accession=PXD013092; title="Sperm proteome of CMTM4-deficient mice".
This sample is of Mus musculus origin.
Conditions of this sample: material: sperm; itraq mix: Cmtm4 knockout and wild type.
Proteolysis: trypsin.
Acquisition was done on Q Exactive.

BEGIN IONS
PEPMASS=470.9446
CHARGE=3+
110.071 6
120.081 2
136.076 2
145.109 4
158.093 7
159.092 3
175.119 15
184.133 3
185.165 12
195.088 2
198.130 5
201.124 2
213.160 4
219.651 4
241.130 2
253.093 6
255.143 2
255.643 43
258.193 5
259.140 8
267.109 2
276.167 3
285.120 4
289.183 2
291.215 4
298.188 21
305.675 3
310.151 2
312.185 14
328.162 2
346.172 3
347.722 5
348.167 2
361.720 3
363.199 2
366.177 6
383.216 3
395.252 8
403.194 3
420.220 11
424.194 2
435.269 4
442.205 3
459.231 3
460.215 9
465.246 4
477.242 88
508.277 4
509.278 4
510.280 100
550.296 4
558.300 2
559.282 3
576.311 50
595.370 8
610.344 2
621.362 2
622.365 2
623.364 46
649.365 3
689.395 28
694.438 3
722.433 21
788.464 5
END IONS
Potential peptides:
1. (+144.10)-IHDIVLVGGSTR - 50%
2. (+144.10)-IHDLVLVGGSTR - 50%
Mass alone cannot separate the I and L versions.
Measured neutral mass: 1409.812 Da
Annotated peaks for the first candidate:
m/z 110.071: immonium H
m/z 145.109: cleaved tag
m/z 158.093: y1-NH3
m/z 175.119: y1
m/z 185.165: int. IV-CO
m/z 198.130: b2²⁺
m/z 213.160: int. IV
m/z 253.093: int. HD
m/z 255.643: b3²⁺
m/z 258.193: b1
m/z 259.140: y2-NH3
m/z 276.167: y2
m/z 312.185: b4²⁺
m/z 346.172: y3-NH3
m/z 361.720: b5²⁺
m/z 363.199: y3
m/z 366.177: int. HDI
m/z 395.252: b2
m/z 403.194: y4-NH3
m/z 420.220: y4
m/z 459.231: y5-H2O
m/z 460.215: y5-NH3
m/z 465.246: int. HDIV
m/z 477.242: y5
m/z 510.280: b3
m/z 558.300: y6-H2O
m/z 559.282: y6-NH3
m/z 576.311: y6
m/z 595.370: a4
m/z 623.364: b4
m/z 689.395: y7
m/z 694.438: a5
m/z 722.433: b5
m/z 788.464: y8